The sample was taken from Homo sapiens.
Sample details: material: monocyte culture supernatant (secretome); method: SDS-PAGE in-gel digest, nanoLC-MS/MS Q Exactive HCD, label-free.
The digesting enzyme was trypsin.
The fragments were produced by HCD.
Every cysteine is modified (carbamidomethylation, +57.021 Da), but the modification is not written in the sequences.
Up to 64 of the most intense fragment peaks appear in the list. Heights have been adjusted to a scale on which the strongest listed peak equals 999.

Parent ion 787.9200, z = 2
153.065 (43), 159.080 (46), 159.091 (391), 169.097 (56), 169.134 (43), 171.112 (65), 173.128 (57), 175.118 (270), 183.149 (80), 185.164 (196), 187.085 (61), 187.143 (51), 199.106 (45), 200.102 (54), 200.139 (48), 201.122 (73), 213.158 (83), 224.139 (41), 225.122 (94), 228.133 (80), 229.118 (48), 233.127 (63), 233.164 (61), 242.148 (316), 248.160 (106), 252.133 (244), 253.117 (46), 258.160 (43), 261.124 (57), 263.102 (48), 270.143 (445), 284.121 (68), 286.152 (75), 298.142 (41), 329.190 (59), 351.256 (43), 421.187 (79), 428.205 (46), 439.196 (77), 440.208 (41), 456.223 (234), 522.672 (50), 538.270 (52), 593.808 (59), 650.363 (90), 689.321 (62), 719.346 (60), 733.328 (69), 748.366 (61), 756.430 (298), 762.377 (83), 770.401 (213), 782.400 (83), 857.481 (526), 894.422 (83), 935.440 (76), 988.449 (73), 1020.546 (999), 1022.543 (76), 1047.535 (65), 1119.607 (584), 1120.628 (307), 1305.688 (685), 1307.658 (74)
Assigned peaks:
ion	m/z
y1	175.118
y3	329.190
y8	756.430
y9	857.481
y10	1020.546
y11	1119.607
y12	1305.688
b2	270.143
b3	456.223
b2-H2O	252.133
b2-NH3	253.117
b3-NH3	439.196
b4-NH3	538.270
a2	242.148
internal LG	171.112
internal VL-CO	185.164
internal VL	213.158
internal VW-CO	258.160
internal VW	286.152
Imm-W	159.091
First choice: (ac)-QVWVYTGASVLGPR
ID confidence: 99%
PTMs: acetylation on the N-terminus
Elemental formula: C73H111N19O20
Matched intensity: 64%
Cleavages seen: 7 of 13
Source protein: Matrix metalloproteinase-9 (MMP9, P14780)
Order not fixed by the main ion series: Q1-V2, G7-L11, G12-P13